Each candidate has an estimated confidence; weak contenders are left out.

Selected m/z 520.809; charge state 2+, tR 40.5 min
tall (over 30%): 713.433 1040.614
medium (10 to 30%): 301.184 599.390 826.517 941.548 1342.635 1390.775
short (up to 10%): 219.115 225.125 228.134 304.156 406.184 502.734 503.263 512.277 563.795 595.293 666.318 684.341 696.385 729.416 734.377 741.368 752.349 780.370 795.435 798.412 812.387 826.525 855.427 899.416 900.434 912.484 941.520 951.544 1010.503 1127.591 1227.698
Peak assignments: 599.39 is y6, 713.43 is y7, 826.52 is y8, 941.55 is y9, 1040.61 is p
Candidate: VDINGLKPGK
Probability correct: 99%
Elemental formula: C46H81N13O14
Explained intensity: 43%
Bond coverage: 4 of 9
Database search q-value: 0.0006
Residues the ladder does not order: G5-K10

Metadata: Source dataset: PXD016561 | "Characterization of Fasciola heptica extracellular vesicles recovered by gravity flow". Species sampled: Fasciola hepatica. Proteins were subjected to digestion with trypsin.